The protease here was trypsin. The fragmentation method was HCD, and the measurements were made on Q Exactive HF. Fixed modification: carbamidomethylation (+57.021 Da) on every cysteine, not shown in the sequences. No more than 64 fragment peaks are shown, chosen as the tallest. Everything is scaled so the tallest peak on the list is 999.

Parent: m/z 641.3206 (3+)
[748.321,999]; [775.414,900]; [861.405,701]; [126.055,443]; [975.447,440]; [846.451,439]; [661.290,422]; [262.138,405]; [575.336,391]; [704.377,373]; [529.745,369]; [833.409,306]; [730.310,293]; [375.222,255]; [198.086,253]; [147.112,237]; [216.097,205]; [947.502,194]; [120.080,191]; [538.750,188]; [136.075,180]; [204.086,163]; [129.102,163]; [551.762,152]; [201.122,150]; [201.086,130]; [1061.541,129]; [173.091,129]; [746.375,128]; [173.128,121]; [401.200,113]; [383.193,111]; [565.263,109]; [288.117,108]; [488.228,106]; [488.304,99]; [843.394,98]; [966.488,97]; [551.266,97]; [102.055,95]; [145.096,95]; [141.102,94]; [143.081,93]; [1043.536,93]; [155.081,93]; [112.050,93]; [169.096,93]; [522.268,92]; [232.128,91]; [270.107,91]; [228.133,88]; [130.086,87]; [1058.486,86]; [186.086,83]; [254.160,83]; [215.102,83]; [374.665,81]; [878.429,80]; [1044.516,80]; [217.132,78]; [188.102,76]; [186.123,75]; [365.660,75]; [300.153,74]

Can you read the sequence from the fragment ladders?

The 3+ precursor at m/z 641.3206 corresponds to a neutral mass of 1920.940 Da.

y ions: C-terminus first, starting mass water plus a proton (19.018):
y1 147.112: +128.094 = K
y2 262.138: +115.026 = D
y3 375.222: +113.084 = L/I
y4 488.304: +113.082 = L/I
y5 575.336: +87.032 = S
y6 704.377: +129.041 = E
y7 775.414: +71.037 = A
y8 846.451: +71.037 = A
y9 947.502: +101.051 = T
y10 1061.541: +114.039 = N
Subtracting the last y ion from MH+: 860.41 = an unassigned stretch

b series, reading in from the N-terminus, initial value a proton (1.007):
b2 254.160: +253.153 = possibly P + R (order not shown)
b 661.290: +407.130 = an unassigned stretch
b 748.321: +87.031 = S
b 861.405: +113.084 = L/I
b 975.447: +114.042 = N

Partial sequence: {253.153}{407.130}SLNTAAESLLDK. Read L as L or I.

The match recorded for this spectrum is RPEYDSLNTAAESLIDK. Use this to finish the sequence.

The gap of 253.153 is RP, calculated 253.154.
The gap of 407.130 is EYD, calculated 407.133.
Total: 1920.943 Da calculated, 1920.940 Da from the precursor.

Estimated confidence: 99%
Fragment matches:
Imm-E: 102.055
y1-H2O: 129.102
y1-NH3: 130.086
Imm-Y: 136.075
int(AA): 143.081
int(TA-CO): 145.096
y1: 147.112
int(TA-H2O): 155.081
int(TA): 173.091
int(SL-CO): 173.128
int(NT-CO): 188.102
int(NT-H2O): 198.086
int(AE): 201.086
int(SL): 201.122
int(NT): 216.097
int(LN): 228.133
b2: 254.160
y2: 262.138
int(AES-H2O): 270.107
int(AES): 288.117
b6-H2O++: 365.660
b6++: 374.665
y3: 375.222
int(AESL): 401.200
b8++: 488.228
y4: 488.304
y10-H2O++: 522.268
b9-H2O++: 529.745
b9++: 538.750
b10-H2O++: 565.263
y5: 575.336
b5: 661.290
y6: 704.377
b6-H2O: 730.310
b6: 748.321
y7: 775.414
a7: 833.409
b7-H2O: 843.394
y8: 846.451
b7: 861.405
y9: 947.502
b8: 975.447
y10-H2O: 1043.536
y10-NH3: 1044.516
b9-H2O: 1058.486
y10: 1061.541